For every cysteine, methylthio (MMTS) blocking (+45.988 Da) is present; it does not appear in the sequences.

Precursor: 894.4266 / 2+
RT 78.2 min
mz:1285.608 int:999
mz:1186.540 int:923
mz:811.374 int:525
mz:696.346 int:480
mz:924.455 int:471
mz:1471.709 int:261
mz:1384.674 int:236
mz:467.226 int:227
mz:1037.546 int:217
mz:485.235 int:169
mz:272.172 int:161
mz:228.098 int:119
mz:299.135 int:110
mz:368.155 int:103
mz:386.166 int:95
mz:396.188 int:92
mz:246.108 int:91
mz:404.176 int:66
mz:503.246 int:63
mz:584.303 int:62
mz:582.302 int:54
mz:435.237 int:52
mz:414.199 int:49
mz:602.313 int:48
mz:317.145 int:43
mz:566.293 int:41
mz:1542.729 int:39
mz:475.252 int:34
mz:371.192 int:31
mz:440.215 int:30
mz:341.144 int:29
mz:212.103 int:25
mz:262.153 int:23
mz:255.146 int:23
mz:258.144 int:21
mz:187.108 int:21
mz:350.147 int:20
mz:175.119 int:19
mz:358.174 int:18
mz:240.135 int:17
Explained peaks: 175.119 y1, 187.108 int(SV), 228.098 b3-H2O, 240.135 int(ASV-H2O), 246.108 b3, 255.146 y2-NH3, 258.144 int(ASV), 272.172 y2, 299.135 b4-H2O, 317.145 b4, 386.166 b5-H2O, 404.176 b5, 435.237 y3, 475.252 a6, 485.235 b6-H2O, 503.246 b6, 582.302 y4, 584.303 b7-H2O, 602.313 b7, 696.346 y5, 811.374 y6, 924.455 y7, 1037.546 y8, 1186.540 y9, 1285.608 y10, 1384.674 y11, 1471.709 y12, 1542.729 y13
Proposed sequence: SGTASVVCLLN(+0.98)NFYPR
Match probability: 0.95
Next best: nothing close
Modified residues: deamidation on N11
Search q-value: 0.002
Measured neutral mass: 1786.839 Da
Stretches of unproven order: S1-T3

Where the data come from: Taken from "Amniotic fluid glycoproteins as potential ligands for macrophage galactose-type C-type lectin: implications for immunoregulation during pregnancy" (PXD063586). organism=Homo sapiens. The sample: material: amniotic fluid. Proteins were digested with trypsin. Recorded on Orbitrap Exploris 480.